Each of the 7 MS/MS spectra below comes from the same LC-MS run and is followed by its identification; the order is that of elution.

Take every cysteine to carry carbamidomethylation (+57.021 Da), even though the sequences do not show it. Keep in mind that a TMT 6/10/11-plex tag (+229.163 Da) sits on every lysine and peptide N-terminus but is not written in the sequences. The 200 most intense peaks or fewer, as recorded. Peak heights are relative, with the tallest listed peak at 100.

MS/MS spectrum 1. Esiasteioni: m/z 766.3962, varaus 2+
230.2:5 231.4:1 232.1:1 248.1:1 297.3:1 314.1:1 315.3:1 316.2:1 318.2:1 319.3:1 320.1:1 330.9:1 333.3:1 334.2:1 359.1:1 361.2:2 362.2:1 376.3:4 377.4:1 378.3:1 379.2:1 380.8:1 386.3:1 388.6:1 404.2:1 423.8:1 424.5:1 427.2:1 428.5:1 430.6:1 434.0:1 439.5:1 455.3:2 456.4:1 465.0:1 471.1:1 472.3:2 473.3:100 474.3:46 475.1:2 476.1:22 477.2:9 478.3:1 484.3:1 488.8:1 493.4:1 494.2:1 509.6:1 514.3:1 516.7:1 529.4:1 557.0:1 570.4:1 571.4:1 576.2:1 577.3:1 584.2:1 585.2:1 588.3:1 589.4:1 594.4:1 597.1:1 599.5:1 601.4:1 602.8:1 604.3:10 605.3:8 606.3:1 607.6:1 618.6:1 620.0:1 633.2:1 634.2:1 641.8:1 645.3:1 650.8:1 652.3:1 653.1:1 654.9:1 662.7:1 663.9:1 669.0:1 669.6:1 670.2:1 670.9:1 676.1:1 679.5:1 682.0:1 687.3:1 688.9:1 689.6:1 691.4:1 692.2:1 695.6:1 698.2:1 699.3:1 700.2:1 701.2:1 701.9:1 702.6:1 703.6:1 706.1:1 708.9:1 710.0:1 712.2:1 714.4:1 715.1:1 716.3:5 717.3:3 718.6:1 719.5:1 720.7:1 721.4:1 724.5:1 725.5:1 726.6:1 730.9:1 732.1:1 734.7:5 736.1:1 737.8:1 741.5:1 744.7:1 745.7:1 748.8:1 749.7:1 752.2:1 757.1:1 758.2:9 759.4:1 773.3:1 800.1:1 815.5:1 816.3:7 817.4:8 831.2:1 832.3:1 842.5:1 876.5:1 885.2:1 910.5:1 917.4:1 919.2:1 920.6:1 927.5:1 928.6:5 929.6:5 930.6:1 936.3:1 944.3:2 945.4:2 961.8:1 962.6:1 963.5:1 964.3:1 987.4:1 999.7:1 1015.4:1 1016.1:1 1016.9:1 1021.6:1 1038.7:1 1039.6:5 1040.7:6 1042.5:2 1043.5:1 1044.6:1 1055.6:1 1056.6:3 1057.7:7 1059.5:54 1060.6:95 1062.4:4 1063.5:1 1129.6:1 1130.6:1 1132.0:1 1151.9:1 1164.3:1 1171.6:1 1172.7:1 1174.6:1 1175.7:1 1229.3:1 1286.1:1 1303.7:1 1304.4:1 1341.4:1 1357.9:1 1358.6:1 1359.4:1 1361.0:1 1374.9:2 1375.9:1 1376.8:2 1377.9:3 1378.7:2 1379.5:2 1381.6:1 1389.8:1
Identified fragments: 473.3 -> y2, 1059.5 -> b7, 476.1 -> b2, 604.3 -> b3, 758.2 -> precursor-NH3++, 477.2 -> b2 iso1, 816.3 -> b5, 1039.6 -> y7-NH3, 716.3 -> y4, 928.6 -> y6, 376.3 -> y1, 1056.6 -> y7, 1042.5 -> b7-NH3, 361.2 -> b1, 1043.5 -> b7-NH3 iso1, 377.4 -> y1 iso1, 362.2 -> b1 iso1
Ranked matches:
1. MDQPN(deam)QDPK [90%]
Mods: deamidation on N5 | Share of listed intensity explained: 46%

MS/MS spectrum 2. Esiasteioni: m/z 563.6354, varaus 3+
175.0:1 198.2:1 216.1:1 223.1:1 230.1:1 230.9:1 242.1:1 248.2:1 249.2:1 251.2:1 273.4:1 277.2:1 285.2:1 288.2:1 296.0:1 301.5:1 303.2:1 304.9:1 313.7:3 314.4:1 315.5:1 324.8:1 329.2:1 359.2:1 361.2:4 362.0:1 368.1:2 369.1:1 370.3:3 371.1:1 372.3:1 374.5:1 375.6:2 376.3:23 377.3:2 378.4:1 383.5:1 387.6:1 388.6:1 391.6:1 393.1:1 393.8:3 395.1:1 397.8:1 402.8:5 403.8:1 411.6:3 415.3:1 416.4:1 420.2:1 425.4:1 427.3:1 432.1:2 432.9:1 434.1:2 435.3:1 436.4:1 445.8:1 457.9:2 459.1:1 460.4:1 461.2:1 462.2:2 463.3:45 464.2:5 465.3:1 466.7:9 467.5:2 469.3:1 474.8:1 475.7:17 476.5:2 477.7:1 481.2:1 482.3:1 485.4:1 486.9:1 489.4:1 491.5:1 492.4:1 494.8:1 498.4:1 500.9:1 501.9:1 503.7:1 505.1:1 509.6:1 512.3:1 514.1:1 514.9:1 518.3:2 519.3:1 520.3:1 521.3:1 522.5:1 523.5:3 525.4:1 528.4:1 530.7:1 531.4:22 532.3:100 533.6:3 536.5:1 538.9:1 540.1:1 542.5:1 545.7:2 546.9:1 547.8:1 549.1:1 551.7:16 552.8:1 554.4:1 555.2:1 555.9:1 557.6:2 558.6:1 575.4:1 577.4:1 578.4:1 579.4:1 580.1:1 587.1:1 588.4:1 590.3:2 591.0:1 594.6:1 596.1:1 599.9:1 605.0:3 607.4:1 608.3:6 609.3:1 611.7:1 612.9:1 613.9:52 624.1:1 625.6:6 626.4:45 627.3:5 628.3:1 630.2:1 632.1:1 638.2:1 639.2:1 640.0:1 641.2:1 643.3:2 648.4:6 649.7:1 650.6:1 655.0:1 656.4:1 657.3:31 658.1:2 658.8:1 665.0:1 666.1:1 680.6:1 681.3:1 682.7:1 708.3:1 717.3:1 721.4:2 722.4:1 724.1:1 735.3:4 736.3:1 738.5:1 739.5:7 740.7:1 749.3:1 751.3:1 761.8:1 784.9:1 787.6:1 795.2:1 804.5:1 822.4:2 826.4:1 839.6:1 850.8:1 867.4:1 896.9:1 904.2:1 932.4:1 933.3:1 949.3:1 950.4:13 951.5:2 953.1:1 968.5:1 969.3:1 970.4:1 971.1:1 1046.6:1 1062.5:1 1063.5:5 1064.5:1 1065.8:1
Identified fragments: 532.3 -> b8++, 613.9 -> b9++, 463.3 -> y2, 626.4 -> y3, 657.3 -> b10++, 376.3 -> y1, 475.7 -> b7++, 950.4 -> b7, 466.7 -> b7-H2O++, 739.5 -> y4, 608.3 -> y3-H2O, 648.4 -> b4, 402.8 -> b6-H2O++, 627.3 -> y3 iso1, 464.2 -> y2 iso1, 1063.5 -> b8, 361.2 -> b1, 735.3 -> b5, 605.0 -> b9-H2O++, 313.7 -> y3++, 370.3 -> y4++, 721.4 -> y4-H2O, 951.5 -> b7 iso1, 822.4 -> b6, 377.3 -> y1 iso1, 1064.5 -> b8 iso1, 736.3 -> b5 iso1, 609.3 -> y3-H2O iso1, 362.0 -> b1 iso1, 722.4 -> y4-H2O iso1
Ranked matches:
1. MASQ(deam)SSQLYSK [99%]
Mods: deamidation on Q4 | Share of listed intensity explained: 73% | Protein's organism: Paratrimastix pyriformis

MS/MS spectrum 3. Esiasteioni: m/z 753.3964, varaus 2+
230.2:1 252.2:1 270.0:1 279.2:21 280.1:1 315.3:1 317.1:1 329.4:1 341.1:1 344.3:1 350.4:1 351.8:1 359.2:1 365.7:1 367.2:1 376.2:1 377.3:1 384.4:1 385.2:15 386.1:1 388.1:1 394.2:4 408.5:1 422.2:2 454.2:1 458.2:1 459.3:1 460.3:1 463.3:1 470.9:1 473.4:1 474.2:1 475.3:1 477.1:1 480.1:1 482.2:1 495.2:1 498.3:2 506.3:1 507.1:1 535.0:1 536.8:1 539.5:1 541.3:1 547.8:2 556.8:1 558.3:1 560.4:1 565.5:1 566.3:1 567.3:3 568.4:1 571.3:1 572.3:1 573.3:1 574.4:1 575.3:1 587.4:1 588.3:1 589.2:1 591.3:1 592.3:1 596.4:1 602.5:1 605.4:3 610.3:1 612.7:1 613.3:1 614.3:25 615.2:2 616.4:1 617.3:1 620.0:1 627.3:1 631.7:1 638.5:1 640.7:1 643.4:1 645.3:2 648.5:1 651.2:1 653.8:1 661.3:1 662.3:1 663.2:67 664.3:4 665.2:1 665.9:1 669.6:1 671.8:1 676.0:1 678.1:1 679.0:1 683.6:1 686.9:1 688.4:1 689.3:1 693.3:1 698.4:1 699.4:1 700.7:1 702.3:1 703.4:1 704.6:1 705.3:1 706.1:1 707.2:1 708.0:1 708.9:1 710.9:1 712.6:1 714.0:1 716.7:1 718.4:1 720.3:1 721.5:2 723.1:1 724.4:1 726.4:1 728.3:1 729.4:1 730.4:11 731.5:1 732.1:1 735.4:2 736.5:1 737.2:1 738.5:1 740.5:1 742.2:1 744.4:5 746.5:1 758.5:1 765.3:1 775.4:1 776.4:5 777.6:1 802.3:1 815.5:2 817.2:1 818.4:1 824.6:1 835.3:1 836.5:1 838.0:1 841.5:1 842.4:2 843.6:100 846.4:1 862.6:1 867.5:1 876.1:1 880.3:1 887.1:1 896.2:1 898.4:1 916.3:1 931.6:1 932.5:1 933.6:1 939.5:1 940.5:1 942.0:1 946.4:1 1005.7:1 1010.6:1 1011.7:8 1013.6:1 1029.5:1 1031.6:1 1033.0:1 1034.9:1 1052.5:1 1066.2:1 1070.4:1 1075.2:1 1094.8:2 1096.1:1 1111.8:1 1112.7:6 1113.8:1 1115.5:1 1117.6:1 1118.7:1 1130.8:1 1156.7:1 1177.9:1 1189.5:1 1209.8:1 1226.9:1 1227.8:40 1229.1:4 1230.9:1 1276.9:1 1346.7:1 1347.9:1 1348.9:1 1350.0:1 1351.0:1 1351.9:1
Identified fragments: 843.6 -> b5, 663.2 -> y6, 1227.8 -> b9, 614.3 -> b9++, 279.2 -> y2, 730.4 -> b4, 1011.7 -> b7, 1112.7 -> b8, 776.4 -> y7, 744.4 -> precursor-H2O++, 664.3 -> y6 iso1, 394.2 -> y3, 605.4 -> b9-H2O++, 567.3 -> b3, 645.3 -> y6-H2O, 731.5 -> b4 iso1, 1113.8 -> b8 iso1, 568.4 -> b3 iso1, 777.6 -> y7 iso1
Ranked matches:
1. SHLYIPATDPY [99%]
Mods: only the fixed ones | Share of listed intensity explained: 75% | Protein's organism: Paratrimastix pyriformis | Specificity: one end was not made by the enzyme

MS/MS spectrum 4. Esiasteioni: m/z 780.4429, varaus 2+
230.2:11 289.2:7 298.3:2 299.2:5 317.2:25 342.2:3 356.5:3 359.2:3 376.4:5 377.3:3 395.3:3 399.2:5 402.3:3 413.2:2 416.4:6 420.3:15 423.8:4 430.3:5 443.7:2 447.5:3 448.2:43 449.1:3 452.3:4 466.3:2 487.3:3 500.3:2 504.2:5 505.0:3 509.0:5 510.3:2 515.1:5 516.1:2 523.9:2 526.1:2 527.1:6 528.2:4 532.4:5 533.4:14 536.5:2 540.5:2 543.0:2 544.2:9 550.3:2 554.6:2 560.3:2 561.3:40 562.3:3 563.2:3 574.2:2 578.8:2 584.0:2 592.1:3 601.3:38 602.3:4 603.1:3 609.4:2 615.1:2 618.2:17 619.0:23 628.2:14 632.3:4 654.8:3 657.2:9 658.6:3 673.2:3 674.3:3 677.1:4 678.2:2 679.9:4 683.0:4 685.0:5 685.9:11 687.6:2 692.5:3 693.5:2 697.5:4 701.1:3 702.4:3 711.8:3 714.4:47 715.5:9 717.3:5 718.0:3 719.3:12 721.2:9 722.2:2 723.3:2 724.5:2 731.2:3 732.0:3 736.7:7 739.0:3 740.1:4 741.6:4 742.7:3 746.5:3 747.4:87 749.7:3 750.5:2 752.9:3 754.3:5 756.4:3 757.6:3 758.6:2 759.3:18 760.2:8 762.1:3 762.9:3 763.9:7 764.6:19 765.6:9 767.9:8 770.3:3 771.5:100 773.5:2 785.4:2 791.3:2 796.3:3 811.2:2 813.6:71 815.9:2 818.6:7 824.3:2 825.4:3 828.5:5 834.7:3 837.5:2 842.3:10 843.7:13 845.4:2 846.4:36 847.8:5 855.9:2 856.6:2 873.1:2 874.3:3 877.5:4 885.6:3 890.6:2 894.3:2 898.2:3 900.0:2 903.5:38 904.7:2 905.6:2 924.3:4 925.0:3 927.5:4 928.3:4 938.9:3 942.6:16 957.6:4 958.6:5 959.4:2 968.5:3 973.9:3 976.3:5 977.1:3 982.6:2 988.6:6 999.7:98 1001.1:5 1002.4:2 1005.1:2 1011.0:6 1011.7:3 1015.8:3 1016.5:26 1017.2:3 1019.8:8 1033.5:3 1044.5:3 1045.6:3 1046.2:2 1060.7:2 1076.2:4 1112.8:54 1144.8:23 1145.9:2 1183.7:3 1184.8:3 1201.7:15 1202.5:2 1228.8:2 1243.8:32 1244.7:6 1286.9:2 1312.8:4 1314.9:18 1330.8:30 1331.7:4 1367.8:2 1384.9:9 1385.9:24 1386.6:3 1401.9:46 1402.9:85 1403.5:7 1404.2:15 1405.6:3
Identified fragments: 771.5 -> precursor-H2O++, 999.7 -> y10, 747.4 -> b5, 813.6 -> y8, 1112.8 -> y11, 714.4 -> y7, 448.2 -> b2, 561.3 -> b3, 903.5 -> b7, 846.4 -> b6, 1243.8 -> y12, 1016.5 -> b8, 317.2 -> b1, 1385.9 -> b12, 1144.8 -> b9, 1314.9 -> b11, 618.2 -> b4, 942.6 -> y9, 1201.7 -> b10, 420.3 -> a2, 533.4 -> a3, 719.3 -> a5, 544.2 -> y5, 657.2 -> y6, 715.5 -> y7 iso1, 416.4 -> y4, 1244.7 -> y12 iso1, 430.3 -> b2-H2O, 359.2 -> y3, 1183.7 -> b10-H2O, 449.1 -> b2 iso1, 562.3 -> b3 iso1, 1367.8 -> b12-H2O, 1145.9 -> b9 iso1
Ranked matches:
1. SMLGEVGLQGLAR [99%]
Mods: only the fixed ones | Share of listed intensity explained: 52% | Specificity: one end was not made by the enzyme

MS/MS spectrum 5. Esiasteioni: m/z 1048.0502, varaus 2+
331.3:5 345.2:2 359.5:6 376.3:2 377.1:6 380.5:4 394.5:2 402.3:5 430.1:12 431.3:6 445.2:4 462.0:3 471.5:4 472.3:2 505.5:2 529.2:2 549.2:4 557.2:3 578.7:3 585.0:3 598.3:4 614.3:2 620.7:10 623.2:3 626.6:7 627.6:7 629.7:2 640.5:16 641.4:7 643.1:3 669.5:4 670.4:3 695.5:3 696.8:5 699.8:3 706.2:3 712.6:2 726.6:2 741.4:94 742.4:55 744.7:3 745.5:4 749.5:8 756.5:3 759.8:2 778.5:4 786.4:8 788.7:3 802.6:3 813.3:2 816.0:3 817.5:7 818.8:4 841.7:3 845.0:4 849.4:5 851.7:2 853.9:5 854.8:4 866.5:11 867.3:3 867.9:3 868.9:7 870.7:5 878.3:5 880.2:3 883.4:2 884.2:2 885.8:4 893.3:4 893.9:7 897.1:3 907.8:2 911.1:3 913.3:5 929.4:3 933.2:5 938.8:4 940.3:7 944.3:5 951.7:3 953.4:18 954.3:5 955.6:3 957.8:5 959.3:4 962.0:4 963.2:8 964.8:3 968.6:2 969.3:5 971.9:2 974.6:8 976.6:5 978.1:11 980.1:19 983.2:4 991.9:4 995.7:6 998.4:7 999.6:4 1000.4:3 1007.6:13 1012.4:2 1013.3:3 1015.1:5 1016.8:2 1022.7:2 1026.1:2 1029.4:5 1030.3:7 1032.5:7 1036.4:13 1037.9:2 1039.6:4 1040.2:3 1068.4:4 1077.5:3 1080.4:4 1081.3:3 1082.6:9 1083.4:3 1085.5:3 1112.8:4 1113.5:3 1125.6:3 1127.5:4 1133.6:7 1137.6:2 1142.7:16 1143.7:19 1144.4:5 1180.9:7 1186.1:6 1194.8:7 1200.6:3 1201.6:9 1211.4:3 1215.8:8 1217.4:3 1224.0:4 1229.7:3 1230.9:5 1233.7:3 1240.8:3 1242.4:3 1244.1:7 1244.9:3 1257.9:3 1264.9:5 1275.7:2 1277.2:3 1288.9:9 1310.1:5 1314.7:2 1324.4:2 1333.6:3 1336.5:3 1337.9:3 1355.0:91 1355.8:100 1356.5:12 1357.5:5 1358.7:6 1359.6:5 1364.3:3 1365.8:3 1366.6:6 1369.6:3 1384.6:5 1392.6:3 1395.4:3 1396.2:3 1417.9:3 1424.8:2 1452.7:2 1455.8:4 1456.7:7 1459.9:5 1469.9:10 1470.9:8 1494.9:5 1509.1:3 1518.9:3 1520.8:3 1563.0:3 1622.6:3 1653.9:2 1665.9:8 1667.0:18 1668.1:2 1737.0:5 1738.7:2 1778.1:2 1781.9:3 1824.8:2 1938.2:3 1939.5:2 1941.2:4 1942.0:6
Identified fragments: 741.4 -> b5, 1355.0 -> y12, 742.4 -> b5 iso1, 953.4 -> b7, 1667.0 -> a14, 1142.7 -> y10, 640.5 -> y6, 430.1 -> b2, 866.5 -> y8, 1469.9 -> y13, 1082.6 -> b8, 1201.6 -> a9, 1470.9 -> y13 iso1, 1665.9 -> y15, 641.4 -> y6 iso1, 331.3 -> a1, 402.3 -> a2, 954.3 -> b7 iso1, 1737.0 -> y16, 1455.8 -> b11, 1083.4 -> b8 iso1, 1229.7 -> b9, 867.3 -> y8 iso1, 472.3 -> y4
Ranked matches:
1. Q(deam)APVDPDEFPEPAALLR [99%]
Mods: deamidation on Q1 | Share of listed intensity explained: 33% | Protein's organism: Paratrimastix pyriformis

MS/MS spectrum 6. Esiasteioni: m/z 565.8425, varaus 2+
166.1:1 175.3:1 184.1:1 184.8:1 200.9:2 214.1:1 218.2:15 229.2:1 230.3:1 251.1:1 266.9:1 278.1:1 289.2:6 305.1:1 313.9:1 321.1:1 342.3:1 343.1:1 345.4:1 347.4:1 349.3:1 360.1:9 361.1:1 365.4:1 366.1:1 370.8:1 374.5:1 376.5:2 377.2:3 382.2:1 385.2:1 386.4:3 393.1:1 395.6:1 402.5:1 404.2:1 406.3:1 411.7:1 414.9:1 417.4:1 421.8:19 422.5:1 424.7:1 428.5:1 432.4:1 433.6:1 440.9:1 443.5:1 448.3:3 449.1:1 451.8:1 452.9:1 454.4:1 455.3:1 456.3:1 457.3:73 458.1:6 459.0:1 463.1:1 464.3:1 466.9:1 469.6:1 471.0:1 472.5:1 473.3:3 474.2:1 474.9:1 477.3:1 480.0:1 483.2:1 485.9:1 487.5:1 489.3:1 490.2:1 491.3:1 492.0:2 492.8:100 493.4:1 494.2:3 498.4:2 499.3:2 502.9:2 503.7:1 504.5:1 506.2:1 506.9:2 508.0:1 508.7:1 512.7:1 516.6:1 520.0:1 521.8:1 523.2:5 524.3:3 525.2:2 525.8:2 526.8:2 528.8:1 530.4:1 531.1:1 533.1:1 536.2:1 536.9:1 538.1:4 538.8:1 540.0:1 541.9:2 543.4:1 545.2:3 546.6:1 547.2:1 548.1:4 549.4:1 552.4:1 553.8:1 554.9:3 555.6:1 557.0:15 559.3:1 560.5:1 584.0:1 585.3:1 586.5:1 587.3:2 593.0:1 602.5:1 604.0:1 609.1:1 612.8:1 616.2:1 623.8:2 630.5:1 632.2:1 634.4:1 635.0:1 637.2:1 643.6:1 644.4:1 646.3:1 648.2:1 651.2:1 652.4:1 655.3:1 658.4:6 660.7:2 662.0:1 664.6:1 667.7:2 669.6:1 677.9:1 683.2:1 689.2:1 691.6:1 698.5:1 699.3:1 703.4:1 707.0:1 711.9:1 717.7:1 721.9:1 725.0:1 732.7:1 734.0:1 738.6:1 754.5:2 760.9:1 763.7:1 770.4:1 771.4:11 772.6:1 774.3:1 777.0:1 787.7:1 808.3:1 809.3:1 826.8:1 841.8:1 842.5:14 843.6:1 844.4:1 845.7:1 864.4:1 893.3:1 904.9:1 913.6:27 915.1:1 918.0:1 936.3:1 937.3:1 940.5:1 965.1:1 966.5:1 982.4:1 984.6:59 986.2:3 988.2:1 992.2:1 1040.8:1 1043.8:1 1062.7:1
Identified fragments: 984.6 -> b8, 913.6 -> b7, 557.0 -> precursor-H2O++, 218.2 -> y2, 842.5 -> b6, 771.4 -> b5, 360.1 -> y4, 289.2 -> y3, 658.4 -> b4, 448.3 -> b2, 377.2 -> b1, 473.3 -> y5, 754.5 -> y8, 843.6 -> b6 iso1, 449.1 -> b2 iso1, 474.2 -> y5 iso1, 772.6 -> b5 iso1, 361.1 -> y4 iso1
Ranked matches:
1. FAPLIAAAQ [99%]
Mods: only the fixed ones | Share of listed intensity explained: 33% | Protein's organism: Paratrimastix pyriformis | Specificity: one end was not made by the enzyme

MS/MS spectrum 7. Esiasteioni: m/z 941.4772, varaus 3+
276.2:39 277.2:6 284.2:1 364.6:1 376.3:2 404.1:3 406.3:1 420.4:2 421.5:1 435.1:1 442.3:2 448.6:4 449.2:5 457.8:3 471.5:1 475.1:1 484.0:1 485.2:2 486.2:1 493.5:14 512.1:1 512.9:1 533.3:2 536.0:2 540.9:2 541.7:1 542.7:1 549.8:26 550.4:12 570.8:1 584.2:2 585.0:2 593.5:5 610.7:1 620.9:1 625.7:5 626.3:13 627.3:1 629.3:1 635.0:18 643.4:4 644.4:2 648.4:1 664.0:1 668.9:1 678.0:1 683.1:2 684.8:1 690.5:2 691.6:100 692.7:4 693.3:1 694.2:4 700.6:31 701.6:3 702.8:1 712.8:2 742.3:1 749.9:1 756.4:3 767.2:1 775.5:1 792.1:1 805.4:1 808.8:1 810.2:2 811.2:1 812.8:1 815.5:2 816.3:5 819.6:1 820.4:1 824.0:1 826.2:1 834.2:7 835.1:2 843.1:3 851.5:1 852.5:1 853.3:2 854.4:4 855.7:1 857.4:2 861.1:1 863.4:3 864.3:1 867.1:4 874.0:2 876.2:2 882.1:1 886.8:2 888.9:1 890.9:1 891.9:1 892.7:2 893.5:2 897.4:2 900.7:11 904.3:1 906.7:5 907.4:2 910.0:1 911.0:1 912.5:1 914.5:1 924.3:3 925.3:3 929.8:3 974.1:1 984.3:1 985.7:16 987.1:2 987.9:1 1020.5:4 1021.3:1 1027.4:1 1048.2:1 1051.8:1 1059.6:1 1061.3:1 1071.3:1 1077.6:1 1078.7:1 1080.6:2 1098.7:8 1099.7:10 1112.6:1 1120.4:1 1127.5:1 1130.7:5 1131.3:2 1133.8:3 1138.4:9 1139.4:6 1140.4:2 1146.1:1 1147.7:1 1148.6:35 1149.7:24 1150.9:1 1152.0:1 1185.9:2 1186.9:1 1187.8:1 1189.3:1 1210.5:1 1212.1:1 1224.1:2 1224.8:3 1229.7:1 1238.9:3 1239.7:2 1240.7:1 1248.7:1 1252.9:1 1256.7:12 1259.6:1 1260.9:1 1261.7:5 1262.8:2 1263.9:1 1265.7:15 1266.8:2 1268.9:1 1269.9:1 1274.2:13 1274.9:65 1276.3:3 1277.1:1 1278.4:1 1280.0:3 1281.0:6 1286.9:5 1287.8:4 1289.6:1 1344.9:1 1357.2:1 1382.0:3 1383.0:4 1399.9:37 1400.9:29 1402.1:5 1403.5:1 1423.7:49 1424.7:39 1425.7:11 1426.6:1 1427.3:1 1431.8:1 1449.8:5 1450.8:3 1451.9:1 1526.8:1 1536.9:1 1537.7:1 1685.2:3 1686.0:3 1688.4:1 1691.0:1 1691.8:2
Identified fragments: 691.6 -> b12-H2O++, 1423.7 -> y13, 1424.7 -> y13 iso1, 276.2 -> y2, 1399.9 -> b12, 700.6 -> b12++, 1400.9 -> b12 iso1, 549.8 -> b9++, 985.7 -> b8, 493.5 -> b8++, 1274.2 -> b23++, 626.3 -> b4-NH3, 1138.4 -> y10, 1098.7 -> b9, 1139.4 -> y10 iso1, 1286.9 -> b11, 1287.8 -> b11 iso1, 643.4 -> b4, 843.1 -> b15++, 1686.0 -> b15 iso1, 1685.2 -> b15, 404.1 -> y4, 1185.9 -> b10, 1186.9 -> b10 iso1, 627.3 -> b4-NH3 iso1
Ranked matches:
1. VISNLTGAISTLPSTPETFMEGAPC [99%]
Mods: only the fixed ones | Share of listed intensity explained: 47% | Protein's organism: Paratrimastix pyriformis | Specificity: one end was not made by the enzyme

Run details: This sample is of Paratrimastix pyriformis origin. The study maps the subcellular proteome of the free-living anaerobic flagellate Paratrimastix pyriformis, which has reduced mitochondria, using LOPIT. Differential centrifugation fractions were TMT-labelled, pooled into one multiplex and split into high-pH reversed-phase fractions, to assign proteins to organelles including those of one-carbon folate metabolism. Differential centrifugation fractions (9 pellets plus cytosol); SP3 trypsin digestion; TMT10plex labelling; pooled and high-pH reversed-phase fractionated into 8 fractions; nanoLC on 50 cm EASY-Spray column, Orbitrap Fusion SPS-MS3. Sample conditions: material: cells; tmt channels: differential centrifugation subcellular fractions (LOPIT). enzyme=trypsin. Fragmentation was carried out by CID, with Orbitrap Fusion as the instrument. MS2 resolution: low (0.5 m/z tolerance).